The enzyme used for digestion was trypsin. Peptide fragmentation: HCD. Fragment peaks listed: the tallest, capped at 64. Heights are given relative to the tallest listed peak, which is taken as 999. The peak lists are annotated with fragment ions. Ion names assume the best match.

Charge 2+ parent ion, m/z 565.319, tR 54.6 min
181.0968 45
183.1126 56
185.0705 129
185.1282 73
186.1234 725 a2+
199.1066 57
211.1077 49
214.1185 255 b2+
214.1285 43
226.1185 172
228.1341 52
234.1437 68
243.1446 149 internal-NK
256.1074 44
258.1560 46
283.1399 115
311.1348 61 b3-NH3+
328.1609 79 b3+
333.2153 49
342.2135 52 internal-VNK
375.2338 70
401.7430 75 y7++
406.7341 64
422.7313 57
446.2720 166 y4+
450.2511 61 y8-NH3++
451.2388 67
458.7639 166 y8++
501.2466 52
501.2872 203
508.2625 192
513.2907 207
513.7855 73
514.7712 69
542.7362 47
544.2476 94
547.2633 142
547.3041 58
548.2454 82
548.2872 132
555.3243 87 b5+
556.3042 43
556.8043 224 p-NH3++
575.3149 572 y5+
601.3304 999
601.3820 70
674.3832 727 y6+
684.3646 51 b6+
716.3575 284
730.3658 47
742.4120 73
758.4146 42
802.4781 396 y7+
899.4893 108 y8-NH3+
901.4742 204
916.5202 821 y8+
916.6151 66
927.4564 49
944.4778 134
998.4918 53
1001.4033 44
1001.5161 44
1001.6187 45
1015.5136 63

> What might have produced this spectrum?
NVNKVETAVR (0.99)

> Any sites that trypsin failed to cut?
Total missed: 1 (after K4).

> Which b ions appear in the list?
b2, b3, b5 and b6.

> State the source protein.
Peptide chain release factor 1 (prfA, Q8KG45), residues 235 to 244.